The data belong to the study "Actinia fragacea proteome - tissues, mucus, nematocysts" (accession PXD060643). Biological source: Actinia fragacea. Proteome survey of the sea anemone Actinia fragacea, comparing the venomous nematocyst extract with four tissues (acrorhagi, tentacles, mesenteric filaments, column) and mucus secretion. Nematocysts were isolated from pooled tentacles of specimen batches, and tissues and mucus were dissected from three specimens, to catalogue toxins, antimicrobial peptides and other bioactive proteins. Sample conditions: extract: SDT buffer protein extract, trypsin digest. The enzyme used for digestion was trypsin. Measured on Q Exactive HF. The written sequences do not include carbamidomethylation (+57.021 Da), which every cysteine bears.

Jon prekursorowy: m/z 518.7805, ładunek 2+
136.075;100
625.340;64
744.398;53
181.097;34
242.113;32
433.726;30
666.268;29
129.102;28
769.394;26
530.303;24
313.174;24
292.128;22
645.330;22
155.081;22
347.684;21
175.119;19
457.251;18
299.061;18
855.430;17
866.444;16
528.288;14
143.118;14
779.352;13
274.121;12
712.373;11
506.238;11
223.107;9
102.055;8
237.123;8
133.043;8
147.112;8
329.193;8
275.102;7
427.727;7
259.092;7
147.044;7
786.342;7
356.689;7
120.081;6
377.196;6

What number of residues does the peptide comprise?
Residues: 12.

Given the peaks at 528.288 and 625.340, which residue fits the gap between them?
Gap of 97.052 observed, consistent with residue mass 97.053 for proline (P).

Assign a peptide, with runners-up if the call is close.
GLPGSPAGAPGR
Confidence: almost certain, 99%

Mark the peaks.
175.12  y1
329.19  y3
457.25  y5
528.29  y6
625.34  y7
313.17  y7²⁺
712.37  y8
356.69  y8²⁺
769.39  y9
866.44  y10
433.73  y10²⁺
347.68  y8-H2O²⁺
143.12  a2
242.11  PGS internal

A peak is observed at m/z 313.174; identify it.
That's y7²⁺ at m/z 313.174, in other words the last 7 residues (PAGAPGR), charge 2+.

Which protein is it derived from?
Collagen alpha-1(IX) chain-like (LOC116296641, A0A6P8I6A9, Actinia tenebrosa), residues 353 to 364.

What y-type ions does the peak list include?
y1, y3, y5, y6, y7, y8, y9 and y10.

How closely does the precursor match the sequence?
Using the theoretical m/z of 518.7803, one obtains an error of +0.3 ppm.